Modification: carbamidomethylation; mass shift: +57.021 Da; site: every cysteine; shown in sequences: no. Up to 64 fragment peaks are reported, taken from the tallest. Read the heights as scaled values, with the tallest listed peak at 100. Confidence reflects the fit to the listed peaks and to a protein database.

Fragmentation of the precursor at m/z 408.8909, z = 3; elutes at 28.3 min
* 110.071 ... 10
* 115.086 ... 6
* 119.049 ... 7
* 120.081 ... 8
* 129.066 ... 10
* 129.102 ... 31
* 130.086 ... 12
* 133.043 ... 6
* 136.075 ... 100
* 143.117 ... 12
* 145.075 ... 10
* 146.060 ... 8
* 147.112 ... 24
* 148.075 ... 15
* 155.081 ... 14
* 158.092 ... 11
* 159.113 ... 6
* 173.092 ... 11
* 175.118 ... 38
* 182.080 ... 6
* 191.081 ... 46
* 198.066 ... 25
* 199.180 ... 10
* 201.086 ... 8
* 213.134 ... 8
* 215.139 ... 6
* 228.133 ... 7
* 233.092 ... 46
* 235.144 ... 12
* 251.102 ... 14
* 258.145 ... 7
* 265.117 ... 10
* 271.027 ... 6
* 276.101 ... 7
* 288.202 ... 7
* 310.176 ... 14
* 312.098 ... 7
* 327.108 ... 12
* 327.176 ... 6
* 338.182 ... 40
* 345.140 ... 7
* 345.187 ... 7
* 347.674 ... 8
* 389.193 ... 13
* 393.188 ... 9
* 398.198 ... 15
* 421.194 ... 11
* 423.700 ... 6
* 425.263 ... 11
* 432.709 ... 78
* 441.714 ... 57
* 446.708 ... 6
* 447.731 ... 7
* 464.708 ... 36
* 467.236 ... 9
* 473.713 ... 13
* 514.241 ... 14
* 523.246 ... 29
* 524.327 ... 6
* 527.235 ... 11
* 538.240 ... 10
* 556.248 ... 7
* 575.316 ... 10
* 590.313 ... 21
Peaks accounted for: 129.102 y1-H2O | 147.112 y1 | 130.086 y1-NH3 | 120.081 immonium F | 258.145 y5-H2O²⁺
Peptide matches:
- FLAAAAFTADVK, 0.60
Measured neutral mass: 1223.651 Da

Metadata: Sample from Arabidopsis thaliana. Sample conditions: genotype: PRR9:PRR9-GFP transgenic; material: seedlings; treatment: blue light 40 µmol m-2 s-1; time: 5 h blue light from ZT0 (ZT5); medium: MS medium with 3% sucrose; extract: GFP-Trap immunoprecipitation of PRR9-GFP, on-bead trypsin digest. enzyme=trypsin. Peptides were fragmented with HCD and the spectra were recorded on Orbitrap Fusion Lumos.